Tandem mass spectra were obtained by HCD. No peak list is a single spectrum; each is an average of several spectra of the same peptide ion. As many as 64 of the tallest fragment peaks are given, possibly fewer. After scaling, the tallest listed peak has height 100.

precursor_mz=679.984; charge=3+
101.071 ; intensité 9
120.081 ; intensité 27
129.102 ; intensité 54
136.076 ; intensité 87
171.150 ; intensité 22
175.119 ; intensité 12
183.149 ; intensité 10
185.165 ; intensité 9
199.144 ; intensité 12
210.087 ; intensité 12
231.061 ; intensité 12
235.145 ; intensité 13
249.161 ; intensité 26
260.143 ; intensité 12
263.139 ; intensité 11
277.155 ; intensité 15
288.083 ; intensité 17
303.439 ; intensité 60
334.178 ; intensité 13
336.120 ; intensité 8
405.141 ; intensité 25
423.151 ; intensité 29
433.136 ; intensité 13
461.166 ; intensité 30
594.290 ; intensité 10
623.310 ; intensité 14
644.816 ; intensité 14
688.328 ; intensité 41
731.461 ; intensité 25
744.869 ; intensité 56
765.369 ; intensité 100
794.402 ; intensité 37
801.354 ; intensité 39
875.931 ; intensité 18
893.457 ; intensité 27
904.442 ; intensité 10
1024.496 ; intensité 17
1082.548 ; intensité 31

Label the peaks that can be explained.
175.119 (y1 +R), 765.369 (y6), 893.457 (y7 +K), 1024.496 (y8 +M), 594.290 (y9(2+) +Y), 644.816 (y10(2+) +T), 688.328 (y11(2+) +S), 744.869 (y12(2+) +L), 794.402 (y13(2+) +V), 875.931 (y14(2+) +Y), 904.442 (y15(2+) +G), 231.061 (b2 +DN[+0.9840]), 288.083 (b3 +G), 433.136 (b4-H2O), 235.145 (int(YV-CO)), 260.143 (int(MK)), 263.139 (int(YV)), 336.120 (int(N[+0.9840]GY)), 136.076 (Imm-Y)

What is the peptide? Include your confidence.
DN[+0.9840]GYVLSTYMKPGYWSR - firm, 99%

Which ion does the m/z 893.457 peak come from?
The ion observed at m/z 893.457 is y7. It represents the last 7 residues (KPGYWSR), charge 1+.

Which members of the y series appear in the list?
y1, y6, y7, y8, y9, y10, y11, y12, y13, y14 and y15.

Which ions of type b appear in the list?
b2 and b3.

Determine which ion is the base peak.
The peak at m/z 765.369 comes from y6, that is, the last 6 residues (PGYWSR), charge 1+.